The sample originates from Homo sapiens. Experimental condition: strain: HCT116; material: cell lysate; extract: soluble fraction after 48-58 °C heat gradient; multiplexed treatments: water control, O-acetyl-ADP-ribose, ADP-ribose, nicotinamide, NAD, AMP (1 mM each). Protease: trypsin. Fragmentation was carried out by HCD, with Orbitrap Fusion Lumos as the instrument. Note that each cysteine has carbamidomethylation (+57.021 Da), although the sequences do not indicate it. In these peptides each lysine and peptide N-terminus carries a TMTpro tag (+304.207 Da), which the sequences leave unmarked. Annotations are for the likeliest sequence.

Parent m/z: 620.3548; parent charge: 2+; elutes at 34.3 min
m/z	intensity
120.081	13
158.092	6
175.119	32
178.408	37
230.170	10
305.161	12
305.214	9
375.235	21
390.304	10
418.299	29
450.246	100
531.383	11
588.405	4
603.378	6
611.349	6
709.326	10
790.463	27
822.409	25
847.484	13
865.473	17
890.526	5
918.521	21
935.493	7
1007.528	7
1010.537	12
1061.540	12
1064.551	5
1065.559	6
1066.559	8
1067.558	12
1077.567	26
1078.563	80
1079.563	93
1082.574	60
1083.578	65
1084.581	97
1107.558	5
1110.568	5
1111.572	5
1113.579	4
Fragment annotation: y4 (450.25) | y1 (175.12) | b1 (418.30) | b5 (790.46) | y8 (822.41) | b7 (918.52) | immonium F (120.08) | b6 (847.48) | y2-NH3 (305.16) | b2 (531.38) | a1 (390.30) | y7 (709.33) | intact tag (305.21) | precursor-H2O++ (611.35) | y1-NH3 (158.09) | a7 (890.53) | b3 (588.41)
Peptide candidates:
1. ILGSDGAFR (0.99)
PTMs: only the fixed ones
Chemical formula: C49[13C]7H91N13[15N]2O16
Calculated monoisotopic mass: 1238.6944 Da
From protein: Integrin alpha-2 (ITGA2, P17301)
Species: Homo sapiens
Order not fixed by the main ion series: S4-D5